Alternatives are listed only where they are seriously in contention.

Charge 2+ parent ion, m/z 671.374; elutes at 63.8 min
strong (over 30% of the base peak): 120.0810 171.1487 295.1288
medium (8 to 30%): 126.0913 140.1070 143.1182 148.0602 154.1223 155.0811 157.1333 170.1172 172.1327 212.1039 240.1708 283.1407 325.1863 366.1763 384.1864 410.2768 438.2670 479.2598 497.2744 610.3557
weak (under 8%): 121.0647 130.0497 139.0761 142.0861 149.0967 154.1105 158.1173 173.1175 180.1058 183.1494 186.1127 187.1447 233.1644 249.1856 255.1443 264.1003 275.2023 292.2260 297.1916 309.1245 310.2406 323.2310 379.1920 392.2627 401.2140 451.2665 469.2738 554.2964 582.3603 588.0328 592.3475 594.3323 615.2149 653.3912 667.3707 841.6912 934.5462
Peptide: GIGPIPGGATLIFE
Estimated probability: 0.80
What each peak is: immonium F (120.0810) | y1-H2O (130.0497) | a2 (143.1182) | y1 (148.0602) | internal PGG (212.1039) | internal PGGA (283.1407) | y2 (295.1288) | a4 (297.1916) | b4 (325.1863) | internal PGGAT (384.1864) | a5 (410.2768) | b5 (438.2670) | internal PGGATL (497.2744) | b7 (592.3475) | b11 (934.5462)

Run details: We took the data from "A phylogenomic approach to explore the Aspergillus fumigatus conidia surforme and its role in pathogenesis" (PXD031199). Experimental condition: material: conidial surface peptides (trypsin shaving); medium: potato dextrose agar. Digest: trypsin. Instrument = Q Exactive HF.